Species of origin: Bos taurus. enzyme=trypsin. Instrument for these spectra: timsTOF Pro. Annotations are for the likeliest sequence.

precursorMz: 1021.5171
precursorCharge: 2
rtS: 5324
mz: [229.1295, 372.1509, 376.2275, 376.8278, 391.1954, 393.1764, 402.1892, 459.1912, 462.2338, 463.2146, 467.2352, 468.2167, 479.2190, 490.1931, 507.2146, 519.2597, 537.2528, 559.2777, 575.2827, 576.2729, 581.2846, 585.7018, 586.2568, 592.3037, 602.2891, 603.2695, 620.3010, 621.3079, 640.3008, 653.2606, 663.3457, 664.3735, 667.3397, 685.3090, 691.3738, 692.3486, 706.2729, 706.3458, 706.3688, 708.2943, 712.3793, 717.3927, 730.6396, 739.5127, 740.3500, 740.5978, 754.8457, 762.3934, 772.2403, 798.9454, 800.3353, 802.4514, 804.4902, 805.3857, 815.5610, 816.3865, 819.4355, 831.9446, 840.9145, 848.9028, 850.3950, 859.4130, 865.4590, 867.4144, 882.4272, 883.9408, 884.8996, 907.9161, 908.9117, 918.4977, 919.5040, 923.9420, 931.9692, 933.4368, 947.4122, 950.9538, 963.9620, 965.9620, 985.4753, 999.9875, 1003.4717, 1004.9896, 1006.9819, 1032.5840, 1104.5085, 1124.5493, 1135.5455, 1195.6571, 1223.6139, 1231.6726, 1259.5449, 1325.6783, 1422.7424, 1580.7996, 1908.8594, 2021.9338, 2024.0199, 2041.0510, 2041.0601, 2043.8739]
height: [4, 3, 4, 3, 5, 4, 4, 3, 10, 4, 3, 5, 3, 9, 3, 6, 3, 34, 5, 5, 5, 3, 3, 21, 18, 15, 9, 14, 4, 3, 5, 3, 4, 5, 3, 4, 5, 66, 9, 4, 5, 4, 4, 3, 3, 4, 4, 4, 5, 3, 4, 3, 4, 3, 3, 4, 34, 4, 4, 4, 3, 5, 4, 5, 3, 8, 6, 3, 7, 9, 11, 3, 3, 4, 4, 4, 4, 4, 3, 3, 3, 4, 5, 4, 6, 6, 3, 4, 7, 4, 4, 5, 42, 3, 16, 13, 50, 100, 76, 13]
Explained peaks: 391.1954 b3; 462.2338 b4; 519.2597 b5; 559.2777 y5; 592.3037 a6; 602.2891 b6-H2O; 603.2695 b6-NH3; 620.3010 b6; 663.3457 y11++; 706.3458 y6; 717.3927 PMYLVI internal; 762.3934 y13++; 819.4355 y7; 918.4977 y8; 1124.5493 b10; 1223.6139 b11; 1325.6783 y11; 1422.7424 y12; 1580.7996 b14
Putative IDs:
#1 YINAGTPMYLVIFPEGTR, high, 99%
Formula: C95H144N22O26S
Theoretical neutral mass: 2041.0343 Da
Mass error: -7.2 ppm
Explained intensity: 34%
Bond coverage: 10 of 17
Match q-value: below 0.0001
Species: Bos taurus